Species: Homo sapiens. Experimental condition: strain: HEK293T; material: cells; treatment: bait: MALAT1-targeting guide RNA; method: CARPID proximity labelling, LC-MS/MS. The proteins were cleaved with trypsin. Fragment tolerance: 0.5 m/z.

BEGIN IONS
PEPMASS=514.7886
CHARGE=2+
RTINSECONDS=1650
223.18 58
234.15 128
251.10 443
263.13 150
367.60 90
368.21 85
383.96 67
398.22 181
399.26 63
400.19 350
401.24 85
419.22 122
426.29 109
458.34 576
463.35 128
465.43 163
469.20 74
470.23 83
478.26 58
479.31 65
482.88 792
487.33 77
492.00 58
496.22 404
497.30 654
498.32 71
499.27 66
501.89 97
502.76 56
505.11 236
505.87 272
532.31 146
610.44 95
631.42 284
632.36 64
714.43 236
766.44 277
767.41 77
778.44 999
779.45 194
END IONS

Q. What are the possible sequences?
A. LHM[+15.9949]VLRPF (confident)

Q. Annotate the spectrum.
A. y2+ (263.13); y3+ (419.22); y4+ (532.31); y5+ (631.42); y6+ (778.44); y7++ (458.34); b2+ (251.10); b3+ (398.22); b4+ (497.30); b5+ (610.44); b6+ (766.44); b2-NH3+ (234.15); b4-H2O+ (479.31); a2+ (223.18); a4+ (469.20); parent-H2O++ (505.87); b3+ isotope (399.26); b4+ isotope (498.32); y5+ isotope (632.36); b6+ isotope (767.41); y6+ isotope (779.45)

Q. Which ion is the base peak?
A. The annotation at m/z 778.44 is y6+, which stands for the last 6 residues (MVLRPF), charge 1+.

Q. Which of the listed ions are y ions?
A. y2, y3, y4, y5, y6 and y7.

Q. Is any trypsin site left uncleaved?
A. None present.